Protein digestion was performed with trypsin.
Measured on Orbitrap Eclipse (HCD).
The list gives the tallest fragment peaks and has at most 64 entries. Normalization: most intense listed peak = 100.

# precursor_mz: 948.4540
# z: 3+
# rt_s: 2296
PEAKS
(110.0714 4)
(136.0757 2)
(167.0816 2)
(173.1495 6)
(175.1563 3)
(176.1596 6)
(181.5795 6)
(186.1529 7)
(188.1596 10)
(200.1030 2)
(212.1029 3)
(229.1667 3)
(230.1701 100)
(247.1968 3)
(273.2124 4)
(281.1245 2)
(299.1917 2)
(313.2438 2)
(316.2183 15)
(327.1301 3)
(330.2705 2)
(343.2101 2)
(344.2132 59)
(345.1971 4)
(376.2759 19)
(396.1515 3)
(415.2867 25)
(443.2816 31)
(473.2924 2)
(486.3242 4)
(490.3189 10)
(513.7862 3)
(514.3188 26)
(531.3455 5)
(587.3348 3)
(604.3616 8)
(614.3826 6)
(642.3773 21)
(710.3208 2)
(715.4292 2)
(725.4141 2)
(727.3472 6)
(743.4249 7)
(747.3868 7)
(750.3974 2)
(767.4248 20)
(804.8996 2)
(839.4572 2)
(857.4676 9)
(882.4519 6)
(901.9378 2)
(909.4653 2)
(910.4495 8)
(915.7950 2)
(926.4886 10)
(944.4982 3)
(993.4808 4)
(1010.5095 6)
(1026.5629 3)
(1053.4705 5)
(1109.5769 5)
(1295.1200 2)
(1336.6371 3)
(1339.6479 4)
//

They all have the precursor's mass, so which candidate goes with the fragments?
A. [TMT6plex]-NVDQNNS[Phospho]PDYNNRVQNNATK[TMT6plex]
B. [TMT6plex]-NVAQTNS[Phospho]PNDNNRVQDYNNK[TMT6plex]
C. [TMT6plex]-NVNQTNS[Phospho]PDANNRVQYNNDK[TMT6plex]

B fits best.

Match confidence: near certain
Assigned peaks: y1 (376.2759), y2 (490.3189), y3 (604.3616), y4 (767.4248), y5 (882.4519), y6 (1010.5095), y7 (1109.5769), y10^2 (747.3868), y11^2 (804.8996), y13^2 (910.4495), b1 (344.2132), b2 (443.2816), b3 (514.3188), b4 (642.3773), b5 (743.4249), b6 (857.4676), y2-NH3 (473.2924), y3-NH3 (587.3348), y4-NH3 (750.3974), y6-NH3 (993.4808), y13-NH3^2 (901.9378), b5-H2O (725.4141), b6-H2O (839.4572), b7-H3PO4 (926.4886), a1 (316.2183), a2 (415.2867), a3 (486.3242), a4 (614.3826), a5 (715.4292), precursor-H3PO4^3 (915.7950), int(AQ) (200.1030), int(PN) (212.1029), int(PND) (327.1301), immonium Y (136.0757), cleaved tag (230.1701)